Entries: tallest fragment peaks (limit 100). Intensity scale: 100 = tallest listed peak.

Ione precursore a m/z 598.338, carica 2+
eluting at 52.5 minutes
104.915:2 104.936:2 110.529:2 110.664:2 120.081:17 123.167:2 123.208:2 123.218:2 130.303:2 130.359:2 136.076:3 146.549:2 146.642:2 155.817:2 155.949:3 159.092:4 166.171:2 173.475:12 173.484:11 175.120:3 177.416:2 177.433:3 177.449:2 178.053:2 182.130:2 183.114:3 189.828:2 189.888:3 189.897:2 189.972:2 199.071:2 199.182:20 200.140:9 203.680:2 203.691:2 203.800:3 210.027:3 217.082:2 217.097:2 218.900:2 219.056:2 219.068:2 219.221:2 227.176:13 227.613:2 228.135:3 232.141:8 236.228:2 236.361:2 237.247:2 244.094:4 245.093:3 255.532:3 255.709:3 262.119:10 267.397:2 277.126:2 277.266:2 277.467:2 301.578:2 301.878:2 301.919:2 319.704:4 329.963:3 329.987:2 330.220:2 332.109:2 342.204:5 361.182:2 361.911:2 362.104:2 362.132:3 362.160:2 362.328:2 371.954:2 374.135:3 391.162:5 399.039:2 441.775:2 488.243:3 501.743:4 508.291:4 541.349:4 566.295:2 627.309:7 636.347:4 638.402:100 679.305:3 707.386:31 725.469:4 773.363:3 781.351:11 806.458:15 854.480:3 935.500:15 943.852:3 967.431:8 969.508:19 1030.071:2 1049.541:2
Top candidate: LLDTDPPLVGR - 0.99
Chemical formula: C53H90N14O17
Calculated mass: 1194.6608 Da
Explained intensity: 35%
Cleavages seen: 6 of 10
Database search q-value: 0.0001
Protein's organism: Nitratidesulfovibrio vulgaris
Explained peaks:
mz,ion
175.12,y1
232.14,y2
541.35,y5
638.40,y6
319.70,y6^2+
854.48,y8
969.51,y9
227.18,b2
342.20,b3
199.18,a2
332.11,int DTD
Looks chimeric with: FNEVAQGLYR (2+), giving b2 262.12, b3 391.16, y4 508.29, y5 636.35, y6 707.39, y7 806.46, y8 935.50, y9 1049.54

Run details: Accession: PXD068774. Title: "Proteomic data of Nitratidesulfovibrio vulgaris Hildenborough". The sample was prepared from Nitratidesulfovibrio vulgaris str. Hildenborough. Conditions of this sample: strain: Hildenborough DSM 644; material: whole cell pellet; treatment: no sulfamethoxazole; dose: 0 µM; medium: hydrogen, acetate, sulfate; time: day 31, late stationary phase; extract: tryptic digest of crude extract. The protein sample was treated with trypsin for digestion. Spectra were recorded on Orbitrap Fusion using HCD fragmentation.